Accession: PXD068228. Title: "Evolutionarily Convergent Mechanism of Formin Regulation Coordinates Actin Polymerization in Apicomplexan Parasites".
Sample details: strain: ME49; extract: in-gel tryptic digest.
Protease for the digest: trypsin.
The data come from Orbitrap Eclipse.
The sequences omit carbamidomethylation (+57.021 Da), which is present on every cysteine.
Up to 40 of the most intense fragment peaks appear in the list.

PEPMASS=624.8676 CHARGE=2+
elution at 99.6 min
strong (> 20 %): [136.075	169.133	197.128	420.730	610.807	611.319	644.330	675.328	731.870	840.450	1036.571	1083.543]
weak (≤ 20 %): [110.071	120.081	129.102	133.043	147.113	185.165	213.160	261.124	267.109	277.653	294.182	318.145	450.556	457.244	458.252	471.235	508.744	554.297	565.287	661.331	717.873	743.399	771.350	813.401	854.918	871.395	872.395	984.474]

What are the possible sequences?
LVPVPVWPWR [0.99]

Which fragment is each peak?
y6 840.450; y6++ 420.730; y8 1036.571; y4 644.330; a2 185.165; y3 458.252; y5 743.399; b2 213.160
Apparently also in the isolation window: YGIHGVEDLVHEIYTCGPYFK, 4+, precursor 625.05. Ions: y1 147.113; y2 294.182; y3 457.244; b4 471.235; y4 554.297; y5 611.319; y6 771.350; b8 871.395; y7 872.395; b9 984.474; b10 1083.543